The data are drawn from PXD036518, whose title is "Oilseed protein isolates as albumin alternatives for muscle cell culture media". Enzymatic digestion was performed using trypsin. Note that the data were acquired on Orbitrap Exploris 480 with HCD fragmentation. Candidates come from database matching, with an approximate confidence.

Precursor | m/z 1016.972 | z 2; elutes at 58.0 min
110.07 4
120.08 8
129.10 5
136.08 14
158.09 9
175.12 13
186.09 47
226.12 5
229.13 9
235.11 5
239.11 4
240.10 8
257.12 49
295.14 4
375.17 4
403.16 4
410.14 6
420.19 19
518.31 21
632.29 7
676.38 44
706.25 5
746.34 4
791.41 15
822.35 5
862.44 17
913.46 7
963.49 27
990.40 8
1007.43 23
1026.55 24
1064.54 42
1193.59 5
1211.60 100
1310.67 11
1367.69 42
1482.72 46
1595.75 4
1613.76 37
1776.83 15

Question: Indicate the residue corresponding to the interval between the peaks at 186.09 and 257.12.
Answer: The peaks are 71.03 apart, matching alanine (A) with residue mass 71.04.

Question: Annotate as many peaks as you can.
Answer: y1 +R 175.12 | y4 +PFV 518.31 | y6 +GT 676.38 | y7 +D 791.41 | y8 +A 862.44 | y9 +T 963.49 | y10 +T 1064.54 | y11 +F 1211.60 | y12 +V 1310.67 | y13 +G 1367.69 | y14 +D 1482.72 | y15 +M 1613.76 | y16 +Y 1776.83 | b2 +NA 186.09 | b3 +A 257.12 | b4 +Y 420.19 | b8 822.35 | y11-H2O 1193.59 | y15-H2O 1595.75 | b3-H2O 239.11 | b3-NH3 240.10 | b4-NH3 403.16 | b7-NH3 706.25 | a2 158.09 | a3 229.13 | int(AY) 235.11 | int(YMD) 410.14 | F immonium 120.08 | Y immonium 136.08

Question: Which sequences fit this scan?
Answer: NAAYMDGVFTTADGTPFVR (very strong, 99%)